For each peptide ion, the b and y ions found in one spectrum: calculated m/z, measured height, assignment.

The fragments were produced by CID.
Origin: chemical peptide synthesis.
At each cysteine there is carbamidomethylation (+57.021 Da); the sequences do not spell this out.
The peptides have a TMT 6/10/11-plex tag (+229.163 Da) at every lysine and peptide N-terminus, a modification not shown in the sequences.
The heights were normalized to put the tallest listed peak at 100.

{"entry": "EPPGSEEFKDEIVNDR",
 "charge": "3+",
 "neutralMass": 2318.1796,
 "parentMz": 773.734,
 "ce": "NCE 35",
 "masses": [359.213, 404.189, 456.266, 503.257, 609.338, 610.340, 616.341, 682.872, 697.372, 730.395, 745.384, 747.393, 787.909, 811.915, 826.414, 852.430, 855.431, 860.411, 883.942, 908.972, 932.468, 955.457, 958.506, 980.994, 1015.528, 1073.041, 1102.525, 1217.669],
 "heights": [28.00, 2.00, 2.00, 2.00, 10.00, 4.00, 10.00, 20.00, 2.00, 6.00, 28.00, 11.00, 17.00, 2.00, 4.00, 21.00, 3.00, 4.00, 16.00, 13.00, 11.00, 5.00, 9.00, 100.00, 3.00, 50.00, 1.00, 4.00],
 "ann": ["b1", "y3", "b2", "y4", "y8++", "b4", "y5", "y9++", "b5", "b9++", "y6", "y10++", "b10++", "y11++", "b6", "b11++", "y12++", "y7", "y13++", "b12++", "y14++", "b7", "b13++", "y15++", "b14++", "b15++", "b8", "y8"]}

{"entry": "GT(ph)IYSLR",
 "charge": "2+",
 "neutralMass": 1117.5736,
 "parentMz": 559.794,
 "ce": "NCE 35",
 "masses": [175.119, 287.192, 288.203, 375.235, 468.206, 538.298, 581.290, 651.382, 744.353, 944.469],
 "heights": [8.00, 3.00, 9.00, 23.00, 23.00, 24.00, 3.00, 100.00, 18.01, 3.00],
 "ann": ["y1", "b1", "y2", "y3", "b2", "y4", "b3", "y5", "b4", "b6"]}

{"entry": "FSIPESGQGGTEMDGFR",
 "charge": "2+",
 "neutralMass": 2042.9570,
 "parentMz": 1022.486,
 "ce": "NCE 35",
 "masses": [377.239, 379.209, 464.271, 549.238, 577.355, 625.276, 674.407, 685.786, 734.312, 754.319, 803.450, 855.367, 890.482, 912.388, 947.504, 969.409, 1075.562, 1097.468, 1132.584, 1154.490, 1189.605, 1241.521, 1290.653, 1370.564, 1419.695, 1467.617, 1550.736, 1580.701, 1665.763, 1667.733, 1869.853],
 "heights": [15.00, 38.99, 38.99, 21.00, 42.99, 9.00, 1.00, 1.00, 1.00, 2.00, 22.00, 3.00, 4.00, 5.00, 3.00, 10.00, 11.00, 2.00, 5.00, 8.00, 1.00, 22.00, 2.00, 3.00, 10.00, 100.00, 3.00, 4.00, 41.99, 17.00, 4.00],
 "ann": ["b1", "y3", "b2", "y10++", "b3", "y5", "b4", "y13++", "y14++", "y6", "b5", "y7", "b6", "y8", "b7", "y9", "b8", "y10", "b9", "y11", "b10", "y12", "b11", "y13", "b12", "y14", "b13", "y15", "b14", "y16", "b16"]}

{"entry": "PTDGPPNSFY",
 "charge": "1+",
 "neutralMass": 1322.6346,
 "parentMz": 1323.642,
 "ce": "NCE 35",
 "masses": [428.271, 543.298, 600.319, 627.277, 697.372, 724.330, 781.352, 794.425, 908.468, 995.500, 1142.568],
 "heights": [4.00, 100.00, 14.00, 1.00, 5.00, 14.00, 10.00, 1.00, 13.00, 15.00, 37.01],
 "ann": ["b2", "b3", "b4", "y5", "b5", "y6", "y7", "b6", "b7", "b8", "b9"]}

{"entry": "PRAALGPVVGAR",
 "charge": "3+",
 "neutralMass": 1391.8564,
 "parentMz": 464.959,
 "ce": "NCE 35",
 "masses": [175.119, 201.627, 242.166, 246.156, 251.161, 277.684, 299.687, 303.178, 313.203, 327.223, 328.198, 369.745, 384.740, 398.256, 402.246, 420.259, 446.782, 483.324, 496.316, 501.314, 533.828, 545.850, 554.361, 574.361, 598.367, 609.880, 625.398, 655.389, 738.482, 768.473, 795.504, 839.510, 910.547, 991.625, 1147.715],
 "heights": [30.00, 1.00, 31.01, 6.00, 2.00, 6.00, 41.99, 39.99, 23.00, 4.00, 8.00, 24.00, 12.00, 47.00, 96.00, 7.00, 93.02, 10.00, 95.02, 43.99, 6.00, 75.98, 7.00, 100.00, 60.01, 70.02, 8.00, 60.01, 15.00, 11.00, 23.00, 7.00, 7.00, 8.00, 1.00],
 "ann": ["y1", "y4++", "b2++", "y2", "y5++", "b3++", "y6++", "y3", "b4++", "b1", "y7++", "b5++", "y8++", "b6++", "y4", "y9++", "b7++", "b2", "b8++", "y5", "y11++", "b9++", "b3", "b10++", "y6", "b11++", "b4", "y7", "b5", "y8", "b6", "y9", "y10", "b8", "b10"]}

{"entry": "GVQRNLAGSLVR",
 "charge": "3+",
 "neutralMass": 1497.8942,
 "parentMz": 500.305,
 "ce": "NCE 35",
 "masses": [175.119, 274.187, 287.192, 335.714, 358.227, 386.260, 387.271, 392.735, 449.277, 474.303, 484.796, 493.299, 513.306, 514.319, 531.325, 556.822, 557.328, 602.362, 606.862, 613.364, 662.899, 715.446, 829.489, 968.584, 1112.637, 1113.649, 1225.721],
 "heights": [27.00, 3.00, 4.00, 33.01, 6.00, 18.99, 7.00, 20.00, 5.00, 8.00, 16.00, 2.00, 12.00, 24.00, 60.01, 62.01, 37.99, 50.98, 5.00, 100.00, 72.02, 18.01, 23.00, 1.00, 3.00, 2.00, 3.00],
 "ann": ["y1", "y2", "b1", "b4++", "y7++", "b2", "y3", "b5++", "b6++", "y4", "b7++", "y9++", "b8++", "b3", "y5", "b9++", "y10++", "y6", "y11++", "b10++", "b11++", "y7", "y8", "b7", "b9", "y10", "b10"]}

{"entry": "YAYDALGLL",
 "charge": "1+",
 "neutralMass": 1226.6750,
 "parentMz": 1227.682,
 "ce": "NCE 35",
 "masses": [393.234, 464.271, 627.334, 742.361, 813.398, 926.482, 983.504, 1096.588],
 "heights": [7.00, 10.00, 13.00, 100.00, 60.99, 66.02, 89.99, 93.02],
 "ann": ["b1", "b2", "b3", "b4", "b5", "b6", "b7", "b8"]}

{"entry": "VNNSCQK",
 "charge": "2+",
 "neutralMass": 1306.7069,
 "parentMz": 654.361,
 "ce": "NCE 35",
 "masses": [329.239, 376.276, 443.282, 490.245, 504.334, 557.324, 664.365, 751.397, 804.387, 865.440, 932.446, 979.483],
 "heights": [37.01, 32.01, 22.00, 2.00, 18.01, 24.00, 12.00, 29.00, 11.00, 28.00, 18.01, 100.00],
 "ann": ["b1", "y1", "b2", "y6++", "y2", "b3", "y3", "y4", "b5", "y5", "b6", "y6"]}

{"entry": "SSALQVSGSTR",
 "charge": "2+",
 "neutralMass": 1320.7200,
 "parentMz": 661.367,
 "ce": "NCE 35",
 "masses": [276.167, 303.664, 317.202, 363.199, 367.693, 404.234, 420.220, 475.271, 507.252, 588.355, 606.321, 716.414, 734.379, 815.482, 847.463, 902.514, 918.500, 959.536, 1005.532, 1046.568, 1147.616],
 "heights": [4.00, 2.00, 23.00, 3.00, 3.00, 27.00, 14.00, 52.00, 34.01, 54.98, 34.01, 100.00, 36.01, 74.02, 39.99, 39.99, 30.00, 16.00, 52.98, 20.00, 18.01],
 "ann": ["y2", "y6++", "b1", "y3", "y7++", "b2", "y4", "b3", "y5", "b4", "y6", "b5", "y7", "b6", "y8", "b7", "y9", "b8", "y10", "b9", "b10"]}

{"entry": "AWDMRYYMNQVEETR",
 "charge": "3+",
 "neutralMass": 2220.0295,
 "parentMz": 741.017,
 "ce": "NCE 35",
 "masses": [276.167, 301.207, 405.209, 445.231, 487.287, 534.252, 602.314, 633.320, 730.836, 761.379, 794.866, 810.369, 844.400, 875.422, 908.921, 960.922, 973.442, 1006.462, 1023.966, 1215.582, 1332.589],
 "heights": [4.00, 1.00, 1.00, 1.00, 1.00, 2.00, 43.99, 3.00, 1.00, 1.00, 5.00, 100.00, 4.00, 2.00, 9.00, 1.00, 18.01, 1.00, 5.00, 1.00, 2.00],
 "ann": ["y2", "b1", "y3", "b5++", "b2", "y4", "b3", "y5", "b9++", "y6", "b10++", "y12++", "b11++", "y7", "b12++", "y14++", "b13++", "y8", "b14++", "b7", "y10"]}

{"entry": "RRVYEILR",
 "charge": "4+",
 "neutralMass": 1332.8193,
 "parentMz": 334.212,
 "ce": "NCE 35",
 "masses": [175.119, 181.462, 214.485, 268.840, 271.690, 288.203, 311.854, 321.224, 349.548, 387.243, 401.287, 402.756, 467.277, 474.785, 523.819, 530.330, 580.361, 693.393],
 "heights": [15.19, 10.13, 6.33, 12.66, 7.59, 63.28, 100.00, 2.53, 12.66, 10.13, 30.37, 12.66, 26.59, 1.27, 15.19, 5.06, 5.06, 1.27],
 "ann": ["y1", "b2+++", "b3+++", "b4+++", "b2++", "y2", "b5+++", "b3++", "b6+++", "b7+++", "y3", "b4++", "b5++", "y7++", "b6++", "y4", "b7++", "y5"]}